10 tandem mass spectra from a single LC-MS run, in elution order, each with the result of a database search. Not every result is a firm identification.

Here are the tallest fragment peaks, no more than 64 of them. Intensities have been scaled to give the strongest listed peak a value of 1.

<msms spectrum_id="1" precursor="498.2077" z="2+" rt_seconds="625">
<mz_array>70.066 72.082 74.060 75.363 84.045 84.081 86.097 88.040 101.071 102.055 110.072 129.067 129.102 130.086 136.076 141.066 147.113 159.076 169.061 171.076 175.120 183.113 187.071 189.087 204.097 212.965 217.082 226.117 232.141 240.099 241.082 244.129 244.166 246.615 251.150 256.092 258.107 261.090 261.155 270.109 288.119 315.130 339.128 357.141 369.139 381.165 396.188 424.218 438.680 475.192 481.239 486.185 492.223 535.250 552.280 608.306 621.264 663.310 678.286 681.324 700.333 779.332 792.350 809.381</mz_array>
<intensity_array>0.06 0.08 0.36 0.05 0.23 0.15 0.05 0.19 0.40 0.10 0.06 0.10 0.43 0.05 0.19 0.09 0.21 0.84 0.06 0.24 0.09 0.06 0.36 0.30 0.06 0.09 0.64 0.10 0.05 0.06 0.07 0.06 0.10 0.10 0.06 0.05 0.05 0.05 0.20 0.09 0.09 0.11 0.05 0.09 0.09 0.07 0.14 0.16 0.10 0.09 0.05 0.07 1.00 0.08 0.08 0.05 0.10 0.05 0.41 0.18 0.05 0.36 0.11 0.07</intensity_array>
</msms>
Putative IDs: {"TDTGEPM(diox)GR": 0.90}
Modifications: dioxidation on M7
Monoisotopic mass: 994.4026 Da
Identified fragments:
492.223 y(4)
217.082 b(2)
678.286 y(6)
779.332 y(7)
74.060 a(1)
189.087 a(2)
84.045 imm(E-H2O)
88.040 imm(D)
621.264 y(5)
438.680 y(8)-H2O++
246.615 y(4)++
102.055 imm(E)
270.109 int TGE-H2O
288.119 int TGE
175.120 y(1)
475.192 y(4)-NH3
357.141 b(4)-H2O
486.185 b(5)-H2O
381.165 y(7)-H2O++
70.066 imm(P)
232.141 y(2)

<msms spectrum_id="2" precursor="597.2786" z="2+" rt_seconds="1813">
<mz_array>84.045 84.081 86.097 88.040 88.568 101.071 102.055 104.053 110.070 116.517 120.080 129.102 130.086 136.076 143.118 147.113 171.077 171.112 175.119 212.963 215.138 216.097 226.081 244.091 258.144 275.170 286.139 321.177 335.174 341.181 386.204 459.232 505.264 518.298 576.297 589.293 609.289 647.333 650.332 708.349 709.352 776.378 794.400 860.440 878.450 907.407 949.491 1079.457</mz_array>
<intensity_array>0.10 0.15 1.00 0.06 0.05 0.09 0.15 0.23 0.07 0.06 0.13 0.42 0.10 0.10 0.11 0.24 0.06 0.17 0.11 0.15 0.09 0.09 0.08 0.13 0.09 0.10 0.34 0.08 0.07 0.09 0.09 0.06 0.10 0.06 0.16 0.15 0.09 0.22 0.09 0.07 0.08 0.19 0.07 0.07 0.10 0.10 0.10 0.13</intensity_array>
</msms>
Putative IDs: {"LGDMEAATEQK picked at isotope +1": 0.99}
Modifications: none
Monoisotopic mass: 1191.5442 Da
Protein: Oxysterol-binding protein (OSBPL10, F1MFD9)
Identified fragments:
86.097 imm(L/I)
129.102 y(1)-H2O
286.139 b(3)
147.113 y(1)
104.053 imm(M)
647.333 y(6)
776.378 y(7)
171.112 b(2)
576.297 y(5)
102.055 imm(E)
84.081 imm(K-NH3)
1079.457 y(10)
143.118 a(2)
907.407 y(8)
275.170 y(2)
84.045 imm(E-H2O)
130.086 y(1)-NH3
505.264 y(4)
101.071 imm(Q)
258.144 a(3)
386.204 y(3)-H2O
88.040 imm(D)

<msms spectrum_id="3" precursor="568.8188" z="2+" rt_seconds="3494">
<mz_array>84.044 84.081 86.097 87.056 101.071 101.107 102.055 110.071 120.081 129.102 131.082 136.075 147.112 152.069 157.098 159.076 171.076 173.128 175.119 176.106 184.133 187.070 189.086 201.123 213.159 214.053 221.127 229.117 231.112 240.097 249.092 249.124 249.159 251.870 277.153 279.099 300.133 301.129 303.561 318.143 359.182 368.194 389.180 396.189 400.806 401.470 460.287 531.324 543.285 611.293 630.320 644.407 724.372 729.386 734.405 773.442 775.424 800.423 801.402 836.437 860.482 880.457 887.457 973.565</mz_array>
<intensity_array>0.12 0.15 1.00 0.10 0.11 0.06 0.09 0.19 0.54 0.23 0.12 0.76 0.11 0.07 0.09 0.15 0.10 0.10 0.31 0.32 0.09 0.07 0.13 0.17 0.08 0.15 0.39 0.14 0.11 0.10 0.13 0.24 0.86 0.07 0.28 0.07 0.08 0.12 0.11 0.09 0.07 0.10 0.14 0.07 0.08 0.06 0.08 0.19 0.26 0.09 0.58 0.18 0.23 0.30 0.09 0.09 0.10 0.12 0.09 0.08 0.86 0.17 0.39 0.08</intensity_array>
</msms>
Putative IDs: {"YISELAITAR": 0.99}
Modifications: none
Monoisotopic mass: 1135.6237 Da
Identified fragments:
86.097 imm(L/I)
249.159 a(2)
860.482 y(8)
136.075 imm(Y)
175.119 y(1)
277.153 b(2)
531.324 y(5)
644.407 y(6)
84.044 imm(E-H2O)
773.442 y(7)
102.055 imm(E)
460.287 y(4)
973.565 y(9)

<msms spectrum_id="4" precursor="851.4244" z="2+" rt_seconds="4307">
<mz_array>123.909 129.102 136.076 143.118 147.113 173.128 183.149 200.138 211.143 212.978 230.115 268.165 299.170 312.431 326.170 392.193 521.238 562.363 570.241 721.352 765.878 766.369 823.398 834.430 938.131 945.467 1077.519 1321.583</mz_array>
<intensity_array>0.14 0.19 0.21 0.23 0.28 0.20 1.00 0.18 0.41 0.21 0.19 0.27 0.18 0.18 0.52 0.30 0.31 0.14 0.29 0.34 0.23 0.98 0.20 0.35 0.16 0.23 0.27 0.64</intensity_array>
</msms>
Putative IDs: {"GLPIDEN(deam)QLSLEMNK": 0.85, "GLPIDENQ(deam)LSLEMNK": 0.15}
Modifications: deamidation on N7
Monoisotopic mass: 1700.8291 Da
Protein: Neprilysin (MME, E1BPL8)
Identified fragments for the leading candidate:
183.149 int LP-CO
766.369 y(13)++
1321.583 y(11)
326.170 int PID
211.143 int LP
834.430 y(7)
721.352 y(6)
521.238 y(4)
392.193 y(3)
570.241 int PIDEN(deam)
147.113 y(1)
1077.519 y(9)
268.165 b(3)
143.118 a(2)
945.467 y(8)-NH3
129.102 y(1)-H2O

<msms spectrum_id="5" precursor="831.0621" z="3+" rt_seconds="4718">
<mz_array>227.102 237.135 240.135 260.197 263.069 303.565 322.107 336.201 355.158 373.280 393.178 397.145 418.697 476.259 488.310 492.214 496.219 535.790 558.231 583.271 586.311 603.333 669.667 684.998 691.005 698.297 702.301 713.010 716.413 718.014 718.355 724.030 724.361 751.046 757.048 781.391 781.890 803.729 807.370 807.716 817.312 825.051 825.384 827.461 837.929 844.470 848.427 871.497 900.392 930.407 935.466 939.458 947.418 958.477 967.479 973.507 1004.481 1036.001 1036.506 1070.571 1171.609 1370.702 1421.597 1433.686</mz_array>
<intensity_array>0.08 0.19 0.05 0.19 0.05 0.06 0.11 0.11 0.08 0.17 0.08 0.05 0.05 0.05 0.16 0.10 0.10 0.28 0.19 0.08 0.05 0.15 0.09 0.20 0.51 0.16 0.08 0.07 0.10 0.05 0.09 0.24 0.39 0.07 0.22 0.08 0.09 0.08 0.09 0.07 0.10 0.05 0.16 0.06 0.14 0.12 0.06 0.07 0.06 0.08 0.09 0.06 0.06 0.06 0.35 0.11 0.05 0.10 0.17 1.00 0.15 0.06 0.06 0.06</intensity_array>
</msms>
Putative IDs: {"AC(triox)VVHGSDLKDM(ox)TPEQLDDILK": 0.85}
Modifications: trioxidation on C2 and oxidation on M12
Monoisotopic mass: 2490.1618 Da
Protein: Sodium/potassium-transporting ATPase subunit alpha-1 (ATP1A1, Q08DA1)
Identified fragments:
1070.571 y(9)
724.361 y(19)+++ M+1
967.479 y(17)++
535.790 y(9)++
724.030 y(19)+++
757.048 y(20)+++
260.197 y(2)
558.231 b(5)
237.135 int VH
373.280 y(3)
1036.506 y(18)++ M+1
698.297 int PEQLDD
825.384 parent-NH3+++
488.310 y(4)
1171.609 y(10)
603.333 y(5)
837.929 y(14)++
844.470 y(7)
322.107 b(3)
973.507 y(8)
336.201 int VVH
1036.001 y(18)++
492.214 int KDM(ox)T
716.413 y(6)
817.312 b(8)
781.890 y(13)++ M+1
227.102 int PE
781.391 y(13)++
355.158 int PEQ
583.271 int PEQLD
930.407 b(9)
827.461 y(7)-NH3
1433.686 y(12)
1421.597 b(13)
958.477 y(17)-H2O++
263.069 int DM(ox)
825.051 parent-H2O+++
586.311 y(10)++
397.145 int HGSD

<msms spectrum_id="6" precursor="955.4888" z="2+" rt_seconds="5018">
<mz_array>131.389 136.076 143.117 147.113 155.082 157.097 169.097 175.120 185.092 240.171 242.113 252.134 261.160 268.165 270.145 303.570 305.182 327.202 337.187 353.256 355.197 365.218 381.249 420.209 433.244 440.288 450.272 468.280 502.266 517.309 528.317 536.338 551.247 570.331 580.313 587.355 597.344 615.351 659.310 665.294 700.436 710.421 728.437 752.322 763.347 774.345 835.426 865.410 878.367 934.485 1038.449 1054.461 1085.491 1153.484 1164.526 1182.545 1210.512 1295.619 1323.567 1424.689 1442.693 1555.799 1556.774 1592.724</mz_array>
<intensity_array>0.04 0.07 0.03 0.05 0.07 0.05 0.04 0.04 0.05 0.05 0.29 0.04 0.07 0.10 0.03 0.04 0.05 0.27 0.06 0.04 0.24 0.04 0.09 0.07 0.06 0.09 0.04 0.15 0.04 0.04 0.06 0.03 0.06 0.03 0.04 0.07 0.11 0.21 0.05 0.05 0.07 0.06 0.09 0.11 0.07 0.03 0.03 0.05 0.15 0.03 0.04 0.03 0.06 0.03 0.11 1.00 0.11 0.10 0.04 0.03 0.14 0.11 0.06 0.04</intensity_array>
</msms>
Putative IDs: {"SPGIIFIPGYISNMN(deam)GTK": 0.99}
Modifications: deamidation on N15
Monoisotopic mass: 1908.9655 Da
Protein: Palmitoyl-protein thioesterase ABHD10, mitochondrial (ABHD10, Q5E9H9)
Identified fragments:
1182.545 y(11)
242.113 b(3)
327.202 a(4)
355.197 b(4)
615.351 b(6)
468.280 b(5)
1442.693 y(13)
597.344 b(6)-H2O
752.322 y(7)
1164.526 y(11)-H2O
1555.799 y(14)
268.165 int PGI
1295.619 y(12)
728.437 b(7)
381.249 int PGII
440.288 a(5)
587.355 a(6)
420.209 y(4)
700.436 a(7)
136.076 imm(Y)
155.082 int PG
261.160 int IF
710.421 b(7)-H2O
1085.491 y(10)
528.317 int PGIIF
551.247 y(5)
337.187 b(4)-H2O
185.092 b(2)
865.410 y(8)
147.113 y(1)
157.097 a(2)
665.294 y(6)
305.182 y(3)
450.272 b(5)-H2O
1424.689 y(13)-H2O

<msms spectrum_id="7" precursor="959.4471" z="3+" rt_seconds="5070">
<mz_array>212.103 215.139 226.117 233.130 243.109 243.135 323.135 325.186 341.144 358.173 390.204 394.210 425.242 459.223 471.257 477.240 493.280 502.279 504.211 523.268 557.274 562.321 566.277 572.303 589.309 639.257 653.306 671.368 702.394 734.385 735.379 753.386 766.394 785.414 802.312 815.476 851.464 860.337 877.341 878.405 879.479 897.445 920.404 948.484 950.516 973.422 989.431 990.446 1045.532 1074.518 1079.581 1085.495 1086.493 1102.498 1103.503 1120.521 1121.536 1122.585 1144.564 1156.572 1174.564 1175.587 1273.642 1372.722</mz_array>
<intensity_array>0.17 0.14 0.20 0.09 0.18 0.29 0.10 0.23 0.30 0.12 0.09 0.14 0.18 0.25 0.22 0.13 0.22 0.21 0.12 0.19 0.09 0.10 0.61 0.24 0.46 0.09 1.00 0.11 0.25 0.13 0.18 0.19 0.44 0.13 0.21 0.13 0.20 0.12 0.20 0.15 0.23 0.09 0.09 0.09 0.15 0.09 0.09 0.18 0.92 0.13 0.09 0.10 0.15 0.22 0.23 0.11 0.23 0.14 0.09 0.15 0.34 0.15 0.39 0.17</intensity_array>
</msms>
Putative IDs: {"QNPMANYTSIPNEYMNQLISPFM(ox)R picked at isotope +1": 0.85}
Modifications: oxidation on M23
Monoisotopic mass: 2874.3139 Da
Identified fragments:
653.306 y(5)
566.277 y(4)
589.309 y(5)-CH4SO
766.394 y(6)
341.144 int PNE
702.394 y(6)-CH4SO
1103.503 b(10)-NH3
879.479 y(7)
325.186 int IPN
1102.498 b(10)-H2O
502.279 y(4)-CH4SO
802.312 b(7)-NH3
243.109 b(2)
878.405 y(14)++
815.476 y(7)-CH4SO
504.211 int PNEY
1120.521 b(10)
323.135 b(3)-NH3
989.431 b(9)-H2O
639.257 b(6)-NH3
920.404 b(8)

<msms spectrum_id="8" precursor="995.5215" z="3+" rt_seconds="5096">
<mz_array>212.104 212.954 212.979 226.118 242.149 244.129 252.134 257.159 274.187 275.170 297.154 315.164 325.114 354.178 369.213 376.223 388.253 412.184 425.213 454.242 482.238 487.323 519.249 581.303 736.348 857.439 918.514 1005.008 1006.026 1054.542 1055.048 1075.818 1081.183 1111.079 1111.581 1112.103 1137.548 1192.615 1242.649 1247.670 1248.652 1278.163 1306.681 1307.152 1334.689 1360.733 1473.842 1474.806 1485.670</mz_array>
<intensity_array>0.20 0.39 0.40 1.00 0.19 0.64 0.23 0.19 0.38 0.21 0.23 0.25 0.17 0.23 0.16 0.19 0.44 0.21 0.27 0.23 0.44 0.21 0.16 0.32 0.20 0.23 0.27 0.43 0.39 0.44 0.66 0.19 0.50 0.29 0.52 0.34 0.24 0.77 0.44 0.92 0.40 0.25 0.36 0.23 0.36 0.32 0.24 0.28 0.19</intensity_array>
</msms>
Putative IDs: {"GSVAGGAVYLVYDQELLGSSDKSQAVLQK picked at isotope +2": 0.90}
Modifications: none
Monoisotopic mass: 2981.5346 Da
Protein: MICOS complex subunit MIC13 (MICOS13, A0AAA9TCD6)
Identified fragments:
226.118 b(3)-H2O
1247.670 y(12)
1192.615 y(21)++
1055.048 y(19)++ M+1
244.129 b(3)
1111.581 y(20)++ M+1
388.253 y(3)
482.238 b(7)-H2O
1054.542 y(19)++
1005.008 y(18)++
1334.689 y(25)++
1360.733 y(13)
581.303 b(8)-H2O
1111.079 y(20)++
315.164 b(4)
1473.842 y(14)
354.178 b(5)-H2O
857.439 b(10)-H2O
297.154 b(4)-H2O
275.170 y(2)
487.323 y(4)
257.159 y(2)-H2O
376.223 int VYL
242.149 int LQ

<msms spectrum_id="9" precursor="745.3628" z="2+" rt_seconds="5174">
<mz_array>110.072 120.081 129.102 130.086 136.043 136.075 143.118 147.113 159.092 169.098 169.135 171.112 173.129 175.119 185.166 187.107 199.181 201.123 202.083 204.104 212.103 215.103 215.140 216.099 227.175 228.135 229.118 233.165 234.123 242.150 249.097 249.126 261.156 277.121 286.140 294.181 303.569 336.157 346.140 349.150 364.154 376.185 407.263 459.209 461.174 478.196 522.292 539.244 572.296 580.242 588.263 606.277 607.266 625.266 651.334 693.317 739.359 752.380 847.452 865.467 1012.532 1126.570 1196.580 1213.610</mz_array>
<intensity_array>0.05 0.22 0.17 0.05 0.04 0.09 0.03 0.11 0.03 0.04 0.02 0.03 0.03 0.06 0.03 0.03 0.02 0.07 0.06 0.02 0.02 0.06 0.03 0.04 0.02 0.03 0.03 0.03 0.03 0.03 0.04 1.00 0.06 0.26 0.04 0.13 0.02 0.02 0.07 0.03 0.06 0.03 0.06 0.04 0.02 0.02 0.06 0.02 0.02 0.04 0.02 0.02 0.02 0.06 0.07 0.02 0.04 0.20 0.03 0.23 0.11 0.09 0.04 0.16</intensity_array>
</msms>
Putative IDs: {"M(diox)LSNFLTEDLFK": 0.80}
Identified fragments:
249.126 a(2)
277.121 b(2)
865.467 y(7)
120.081 imm(F)
752.380 y(6)
129.102 y(1)-H2O
1213.610 y(10)
294.181 y(2)
1012.532 y(8)
147.113 y(1)
1126.570 y(9)
201.123 int LS
651.334 y(5)
346.140 b(3)-H2O
522.292 y(4)
625.266 b(5)
202.083 int SN
364.154 b(3)
407.263 y(3)
130.086 y(1)-NH3
1196.580 y(10)-NH3
459.209 int LTED
136.043 a(1)
173.129 int LS-CO
349.150 int SNF
229.118 int DL
215.140 int LT
376.185 int DLF
847.452 y(7)-H2O
478.196 b(4)
461.174 b(4)-NH3
336.157 a(3)

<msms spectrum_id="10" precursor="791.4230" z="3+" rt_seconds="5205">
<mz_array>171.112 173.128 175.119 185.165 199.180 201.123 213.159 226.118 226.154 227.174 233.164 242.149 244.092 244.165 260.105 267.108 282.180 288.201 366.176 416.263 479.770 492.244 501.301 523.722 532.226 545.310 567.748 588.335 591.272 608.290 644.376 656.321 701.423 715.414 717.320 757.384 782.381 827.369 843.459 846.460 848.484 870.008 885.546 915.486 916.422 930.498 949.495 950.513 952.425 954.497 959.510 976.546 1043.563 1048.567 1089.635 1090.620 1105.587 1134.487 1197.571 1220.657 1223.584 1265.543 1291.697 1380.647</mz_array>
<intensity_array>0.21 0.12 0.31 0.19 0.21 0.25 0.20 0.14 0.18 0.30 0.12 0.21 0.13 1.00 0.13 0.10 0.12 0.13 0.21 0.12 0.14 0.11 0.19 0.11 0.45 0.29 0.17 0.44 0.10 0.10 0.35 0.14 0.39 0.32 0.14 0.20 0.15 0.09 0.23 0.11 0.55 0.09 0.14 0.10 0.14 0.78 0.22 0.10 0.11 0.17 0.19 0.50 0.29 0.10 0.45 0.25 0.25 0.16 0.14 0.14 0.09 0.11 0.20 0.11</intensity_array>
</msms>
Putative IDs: {"VLGGESASVNAETLLSQAVEQLR picked at isotope +1": 0.90}
Modifications: none
Monoisotopic mass: 2370.2391 Da
Protein: Pleckstrin homology domain-containing family O member 2 (PLEKHO2, Q32LQ1)
Identified fragments:
930.498 y(8)
644.376 y(5)
715.414 y(6)
175.119 y(1)
545.310 y(4)
843.459 y(7)
949.495 y(18)-H2O++
213.159 b(2)
185.165 a(2)
1197.571 b(13)-H2O
288.201 y(2)
244.092 int GGE
416.263 y(3)

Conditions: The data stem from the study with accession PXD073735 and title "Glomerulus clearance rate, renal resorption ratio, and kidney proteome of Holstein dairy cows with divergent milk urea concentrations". Organism of origin: Bos taurus. Experimental condition: strain: German Holstein; material: kidney cortex and medulla; medium: total mixed ration, 15% crude protein. enzyme=trypsin. Spectrometer: Q Exactive HF.